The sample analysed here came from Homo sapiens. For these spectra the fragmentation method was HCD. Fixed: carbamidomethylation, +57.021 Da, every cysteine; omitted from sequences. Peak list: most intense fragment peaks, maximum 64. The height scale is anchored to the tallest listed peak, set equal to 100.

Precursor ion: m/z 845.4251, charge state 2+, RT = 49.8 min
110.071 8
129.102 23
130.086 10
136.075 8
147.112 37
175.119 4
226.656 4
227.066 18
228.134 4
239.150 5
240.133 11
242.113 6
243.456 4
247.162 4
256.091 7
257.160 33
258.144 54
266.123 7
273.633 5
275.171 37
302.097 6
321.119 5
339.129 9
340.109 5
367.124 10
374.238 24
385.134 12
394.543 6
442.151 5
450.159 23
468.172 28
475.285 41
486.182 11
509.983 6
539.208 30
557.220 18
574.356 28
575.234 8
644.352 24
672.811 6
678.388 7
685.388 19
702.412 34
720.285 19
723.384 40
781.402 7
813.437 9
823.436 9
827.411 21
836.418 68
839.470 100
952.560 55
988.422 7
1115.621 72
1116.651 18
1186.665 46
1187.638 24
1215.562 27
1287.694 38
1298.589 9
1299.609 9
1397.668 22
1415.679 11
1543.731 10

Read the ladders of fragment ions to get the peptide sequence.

Since the precursor at m/z 845.4251 has charge 2+, its neutral mass is 1688.836 Da.

y ladder, read from the C-terminal end, beginning with water plus a proton (19.018):
y1 147.112: +128.094 = K
y2 275.171: +128.059 = Q
y3 374.238: +99.067 = V
y4 475.285: +101.047 = T
y5 574.356: +99.071 = V
y6 702.412: +128.056 = Q
y7 839.470: +137.058 = H
y8 952.560: +113.090 = L/I
y9 1115.621: +163.061 = Y
y10 1186.665: +71.044 = A
y11 1287.694: +101.029 = T
Remainder from the last y ion to MH+: 402.15 = unidentified residues

Starting from a proton (1.007), the b series reads from the N-terminus:
b ion 302.097: +301.090 = a gap that fits D + W (order open)
b ion 575.234: +273.137 = unidentified residues
b ion 988.422: +413.188 = unidentified residues
b ion 1215.562: +227.140 = a gap that fits A + R, or L/I + N, or Q + V (order open)
b ion 1415.679: +200.117 = a gap that fits L/I + S, or T + V (order open)
b ion 1543.731: +128.052 = Q
MH+ - H2O - last b ion: 128.10 = K

From b 302.097, y 1287.694 and the neutral mass: 101.06 = T

These steps get as far as [301.090]TTAYLHQVTVQK, leaving the gaps open. I and L are not distinguished.

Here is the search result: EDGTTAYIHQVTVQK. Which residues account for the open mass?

301.090 Da is EDG, whose residues add up to 301.091.
Whole peptide: calculated 1688.837 Da, measured 1688.836.

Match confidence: 0.99
Marked peaks:
839.470: y7
1115.621: y9
836.418: prec-H2O^2+
952.560: y8
258.144: y2-NH3
1186.665: y10
475.285: y4
723.384: y13^2+
1287.694: y11
147.112: y1
275.171: y2
702.412: y6
257.160: y2-H2O
574.356: y5
1215.562: b11
644.352: y11^2+
374.238: y3
129.102: y1-H2O
1397.668: b13-H2O
720.285: b7-H2O
685.388: y6-NH3
557.220: b6-H2O
227.066: b2-H2O
385.134: b4-H2O
486.182: b5-H2O
1415.679: b13
1543.731: b14
130.086: y1-NH3
1298.589: b12-H2O
110.071: H immonium
575.234: b6
136.075: Y immonium
266.123: int. HQ
988.422: b9
302.097: b3
228.134: int. QV